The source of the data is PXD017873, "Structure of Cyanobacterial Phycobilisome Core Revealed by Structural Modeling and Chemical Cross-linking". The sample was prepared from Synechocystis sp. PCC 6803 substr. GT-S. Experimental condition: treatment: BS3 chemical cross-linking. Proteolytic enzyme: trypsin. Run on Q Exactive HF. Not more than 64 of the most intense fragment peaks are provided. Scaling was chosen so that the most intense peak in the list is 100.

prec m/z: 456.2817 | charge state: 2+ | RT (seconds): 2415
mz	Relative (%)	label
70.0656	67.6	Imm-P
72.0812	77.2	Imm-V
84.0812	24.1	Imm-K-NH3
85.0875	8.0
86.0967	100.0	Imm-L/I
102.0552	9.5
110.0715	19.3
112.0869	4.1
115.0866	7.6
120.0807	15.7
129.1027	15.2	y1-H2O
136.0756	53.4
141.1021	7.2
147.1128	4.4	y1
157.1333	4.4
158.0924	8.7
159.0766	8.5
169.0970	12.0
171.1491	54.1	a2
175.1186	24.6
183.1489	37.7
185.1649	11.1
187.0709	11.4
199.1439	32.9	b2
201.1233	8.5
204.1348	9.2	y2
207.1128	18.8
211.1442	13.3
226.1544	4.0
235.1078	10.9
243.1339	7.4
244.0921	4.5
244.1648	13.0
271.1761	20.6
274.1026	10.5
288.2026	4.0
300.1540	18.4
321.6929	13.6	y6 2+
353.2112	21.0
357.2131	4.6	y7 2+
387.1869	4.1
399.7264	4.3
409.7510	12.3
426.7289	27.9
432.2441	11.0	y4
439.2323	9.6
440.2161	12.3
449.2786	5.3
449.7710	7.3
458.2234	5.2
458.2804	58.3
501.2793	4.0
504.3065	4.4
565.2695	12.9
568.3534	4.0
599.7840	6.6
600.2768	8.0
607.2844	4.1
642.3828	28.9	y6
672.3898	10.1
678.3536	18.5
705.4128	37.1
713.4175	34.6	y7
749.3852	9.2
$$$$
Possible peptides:
1) VVAPILDGK	99%
Modified residues: none
Chemical formula: C42H74N10O12
Precursor mass error: +0.1 ppm
Bond coverage: 5 of 8
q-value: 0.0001
Organism: Synechocystis sp.
Order not fixed by the main ion series: P4-I5, L6-D7